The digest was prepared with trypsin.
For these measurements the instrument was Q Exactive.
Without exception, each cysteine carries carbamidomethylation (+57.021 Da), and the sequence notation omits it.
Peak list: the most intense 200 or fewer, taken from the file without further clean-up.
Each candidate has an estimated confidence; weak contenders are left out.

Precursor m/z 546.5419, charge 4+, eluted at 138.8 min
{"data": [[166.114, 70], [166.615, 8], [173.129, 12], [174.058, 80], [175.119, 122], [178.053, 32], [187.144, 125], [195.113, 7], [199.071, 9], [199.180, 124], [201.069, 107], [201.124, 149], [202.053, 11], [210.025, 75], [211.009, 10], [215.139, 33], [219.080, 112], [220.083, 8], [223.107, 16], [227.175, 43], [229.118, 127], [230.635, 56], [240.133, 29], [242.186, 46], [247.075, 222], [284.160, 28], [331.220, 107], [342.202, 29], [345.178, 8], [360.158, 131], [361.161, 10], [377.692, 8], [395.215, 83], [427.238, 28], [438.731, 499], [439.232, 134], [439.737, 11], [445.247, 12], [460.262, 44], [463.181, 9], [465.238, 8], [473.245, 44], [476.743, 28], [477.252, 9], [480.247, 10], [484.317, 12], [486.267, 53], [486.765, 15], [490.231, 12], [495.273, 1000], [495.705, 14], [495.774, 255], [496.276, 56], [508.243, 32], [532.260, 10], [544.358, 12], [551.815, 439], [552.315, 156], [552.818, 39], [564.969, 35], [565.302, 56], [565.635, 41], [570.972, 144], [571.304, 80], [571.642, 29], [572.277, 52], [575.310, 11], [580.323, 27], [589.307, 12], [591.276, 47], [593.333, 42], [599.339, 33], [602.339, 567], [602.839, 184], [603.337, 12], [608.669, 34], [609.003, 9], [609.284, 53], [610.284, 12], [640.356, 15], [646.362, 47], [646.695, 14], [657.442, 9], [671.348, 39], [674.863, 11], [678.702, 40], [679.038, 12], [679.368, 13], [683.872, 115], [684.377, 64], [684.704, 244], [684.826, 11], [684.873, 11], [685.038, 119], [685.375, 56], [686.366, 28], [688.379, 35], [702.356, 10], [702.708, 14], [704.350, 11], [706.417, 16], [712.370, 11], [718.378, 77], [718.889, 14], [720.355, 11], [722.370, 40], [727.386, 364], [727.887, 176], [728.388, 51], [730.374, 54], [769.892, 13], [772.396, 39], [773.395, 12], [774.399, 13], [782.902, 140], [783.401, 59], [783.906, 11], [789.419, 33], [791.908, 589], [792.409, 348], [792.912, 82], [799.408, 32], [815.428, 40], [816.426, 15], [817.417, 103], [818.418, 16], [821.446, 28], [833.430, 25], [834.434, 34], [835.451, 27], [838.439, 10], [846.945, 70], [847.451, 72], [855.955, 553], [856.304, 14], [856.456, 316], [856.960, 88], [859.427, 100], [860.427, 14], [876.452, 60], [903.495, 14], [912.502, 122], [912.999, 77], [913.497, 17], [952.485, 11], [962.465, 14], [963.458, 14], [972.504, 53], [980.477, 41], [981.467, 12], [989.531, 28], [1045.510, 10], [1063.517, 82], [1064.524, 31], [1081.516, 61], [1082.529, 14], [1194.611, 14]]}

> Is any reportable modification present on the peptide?
None.

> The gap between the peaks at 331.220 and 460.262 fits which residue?
Between the peaks lies a gap of 129.042, matching glutamate (E), for which the residue mass is 129.043.

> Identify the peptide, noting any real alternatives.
{"MDLIKESYTILSTVEERR": 0.99}

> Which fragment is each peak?
495.273 y8++, 791.908 y13++, 602.339 y10++, 855.955 y14++, 438.731 y7++, 551.815 y9++, 727.386 y12++, 792.409 y13++ isotope, 856.456 y14++ isotope, 495.774 y8++ isotope, 684.704 y17+++, 247.075 b2, 602.839 y10++ isotope, 727.887 y12++ isotope, 552.315 y9++ isotope, 201.124 int LS, 570.972 y14+++, 782.902 y13-H2O++, 439.232 y7++ isotope, 360.158 b3, 229.118 int DL, 187.144 int TI-CO, 199.180 int LI-CO, 175.119 y1, 912.502 y15++, 685.038 y17+++ isotope, 683.872 y11++, 219.080 a2, 331.220 y2, 817.417 b7, 859.427 y7-NH3, 856.960 y14++ 2nd isotope, 395.215 y6++, 1063.517 b9-H2O, 792.912 y13++ 2nd isotope, 571.304 y14+++ isotope, 718.378 y12-H2O++, 912.999 y15++ isotope, 847.451 y14-H2O++ isotope, 846.945 y14-H2O++, 166.114 y2++, 684.377 y11++ isotope, 1081.516 b9, 876.452 y7, 783.401 y13-H2O++ isotope, 685.375 y17+++ 2nd isotope, 230.635 y3++, 496.276 y8++ 2nd isotope, 730.374 b6, 972.504 y8-NH3, 486.267 y8-H2O++, 572.277 y4-NH3, 728.388 precursor+++, 646.362 y16+++, 242.186 int IK, 460.262 y3, 473.245 b4, 227.175 int LI, 593.333 y10-H2O++, 980.477 b8, 671.348 y5-NH3, 772.396 y6-NH3, 552.818 y9++ 2nd isotope, 688.379 y5, 608.669 y15+++, 789.419 y6, 215.139 int TI, 799.408 b7-H2O, 508.243 int KESY, 1064.524 b9-H2O isotope, 571.642 y14+++ 2nd isotope, 342.202 int DLI, 989.531 y8, 913.497 y15++ 2nd isotope, 818.418 b7 isotope, 486.765 y8-H2O++ isotope, 860.427 y7-NH3 isotope, 903.495 y15-H2O++, 962.465 b8-H2O, 646.695 y16+++ isotope, 1194.611 b10, 589.307 y4, 173.129 int LS-CO, 603.337 y10++ 2nd isotope, 445.247 a4, 484.317 int LIKE, 773.395 y6-NH3 isotope, 439.737 y7++ 2nd isotope, 783.906 y13-H2O++ 2nd isotope, 952.485 a8, 674.863 y11-H2O++, 684.873 y11++ 2nd isotope, 712.370 b6-H2O, 532.260 b9-H2O++, 361.161 b3 isotope, 609.003 y15+++ isotope, 220.083 a2 isotope, 465.238 int SYTI, 345.178 int KES, 166.615 y2++ isotope

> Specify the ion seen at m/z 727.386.
m/z 727.386 is assigned as y12++, that is, the last 12 residues (SYTILSTVEERR), charge 2+.

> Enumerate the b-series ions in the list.
b2, b3, b4, b6, b7, b8, b9 and b10.

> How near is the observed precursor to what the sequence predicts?
Error in ppm: +3.7 (calculated m/z 546.5399).